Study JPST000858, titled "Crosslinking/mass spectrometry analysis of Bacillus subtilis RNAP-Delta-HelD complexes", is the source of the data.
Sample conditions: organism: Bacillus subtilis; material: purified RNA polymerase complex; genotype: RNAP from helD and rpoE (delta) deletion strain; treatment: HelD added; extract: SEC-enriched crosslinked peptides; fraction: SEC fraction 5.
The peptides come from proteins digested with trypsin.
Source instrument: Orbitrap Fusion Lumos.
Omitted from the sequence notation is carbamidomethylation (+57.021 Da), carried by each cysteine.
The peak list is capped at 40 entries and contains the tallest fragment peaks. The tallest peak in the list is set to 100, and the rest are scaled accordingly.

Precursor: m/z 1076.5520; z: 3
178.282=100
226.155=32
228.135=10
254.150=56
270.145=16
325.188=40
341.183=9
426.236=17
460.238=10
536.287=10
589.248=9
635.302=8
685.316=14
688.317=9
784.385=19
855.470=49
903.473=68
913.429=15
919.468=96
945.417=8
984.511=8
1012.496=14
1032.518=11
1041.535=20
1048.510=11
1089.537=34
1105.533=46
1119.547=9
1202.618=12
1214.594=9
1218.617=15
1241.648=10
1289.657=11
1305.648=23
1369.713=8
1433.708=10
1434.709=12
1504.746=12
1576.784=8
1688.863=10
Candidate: NLATGNDVEVGEAVGIIAAQSIGEPGTQLTM(+15.99)R [90%]
Modifications: oxidation on M31
Elemental formula: C135H227N39O50S
Precursor mass error: +6.3 ppm
Intensity explained: 41%
Bond coverage: 10 of 31
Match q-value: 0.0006
Fragment ions: y4 (536.287) | y8 (919.468) | y8(2+) (460.238) | y9 +E (1048.510) | y10 +G (1105.533) | y11 +I (1218.617) | y12 +S (1305.648) | y13 +Q (1433.708) | y14 +A (1504.746) | y16 +IA (1688.863) | b2 +NL (228.135) | y8-64 (855.470) | y9-64 (984.511) | y10-64 (1041.535) | y12-64 (1241.648) | y13-64 (1369.713) | y13 M+1 (1434.709)